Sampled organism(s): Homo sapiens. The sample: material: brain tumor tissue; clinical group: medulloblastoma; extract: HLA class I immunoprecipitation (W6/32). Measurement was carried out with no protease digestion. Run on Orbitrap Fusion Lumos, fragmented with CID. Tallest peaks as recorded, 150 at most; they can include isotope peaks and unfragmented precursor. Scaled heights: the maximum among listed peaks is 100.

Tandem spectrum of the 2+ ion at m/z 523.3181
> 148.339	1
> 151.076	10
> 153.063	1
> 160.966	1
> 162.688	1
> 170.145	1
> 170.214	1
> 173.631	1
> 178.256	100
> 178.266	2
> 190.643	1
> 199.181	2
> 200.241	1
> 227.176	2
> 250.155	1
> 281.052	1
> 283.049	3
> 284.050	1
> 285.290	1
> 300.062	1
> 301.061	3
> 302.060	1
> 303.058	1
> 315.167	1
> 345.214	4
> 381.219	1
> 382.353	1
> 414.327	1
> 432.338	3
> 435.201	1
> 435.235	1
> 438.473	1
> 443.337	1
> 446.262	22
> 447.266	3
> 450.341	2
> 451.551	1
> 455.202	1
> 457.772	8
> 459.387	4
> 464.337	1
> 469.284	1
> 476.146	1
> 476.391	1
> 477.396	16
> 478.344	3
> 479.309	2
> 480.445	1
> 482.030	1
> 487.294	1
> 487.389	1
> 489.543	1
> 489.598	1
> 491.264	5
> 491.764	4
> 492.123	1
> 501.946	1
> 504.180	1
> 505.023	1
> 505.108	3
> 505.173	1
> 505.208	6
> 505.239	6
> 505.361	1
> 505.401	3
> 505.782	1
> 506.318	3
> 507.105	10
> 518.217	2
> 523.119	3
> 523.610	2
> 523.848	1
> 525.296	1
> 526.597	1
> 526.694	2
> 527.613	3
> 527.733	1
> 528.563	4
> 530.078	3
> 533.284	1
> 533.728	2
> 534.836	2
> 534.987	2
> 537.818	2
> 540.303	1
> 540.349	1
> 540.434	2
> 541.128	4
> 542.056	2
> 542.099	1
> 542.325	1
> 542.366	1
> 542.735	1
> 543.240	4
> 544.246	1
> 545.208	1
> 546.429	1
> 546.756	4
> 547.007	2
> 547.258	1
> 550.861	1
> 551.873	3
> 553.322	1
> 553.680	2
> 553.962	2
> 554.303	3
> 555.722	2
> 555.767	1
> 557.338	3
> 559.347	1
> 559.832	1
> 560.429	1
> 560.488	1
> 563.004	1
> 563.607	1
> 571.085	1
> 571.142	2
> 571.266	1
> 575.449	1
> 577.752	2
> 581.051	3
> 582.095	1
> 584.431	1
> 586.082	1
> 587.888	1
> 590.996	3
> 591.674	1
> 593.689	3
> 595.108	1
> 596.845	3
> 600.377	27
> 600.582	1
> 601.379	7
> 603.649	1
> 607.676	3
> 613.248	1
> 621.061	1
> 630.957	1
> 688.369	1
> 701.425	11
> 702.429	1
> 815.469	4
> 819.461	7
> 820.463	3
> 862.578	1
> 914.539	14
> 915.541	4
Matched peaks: 345.21 = y(3) +NVL, 446.26 = y(4) +T, 559.35 = y(5) +I, 819.46 = y(7) +PY, 227.18 = b(2) +II, 487.29 = b(4) +PY, 600.38 = b(5) +I, 701.43 = b(6) +T, 815.47 = b(7) +N, 914.54 = b(8) +V, 542.33 = y(5)-NH3, 469.28 = b(4)-H2O, 199.18 = a(2), 315.17 = internal TNV, 688.37 = internal PYITNV, 447.27 = y(4) iso1, 601.38 = b(5) iso1, 702.43 = b(6) iso1, 820.46 = y(7) iso1, 915.54 = b(8) iso1
Sequence: IIPYITNVL (confident)
PTMs: none
Formula: C51H84N10O13
Calculated monoisotopic mass: 1044.6219 Da
Share of listed intensity explained: 25%
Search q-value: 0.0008
Source protein: Clathrin heavy chain 1 (CLTC, Q00610)
Position in protein: 334-342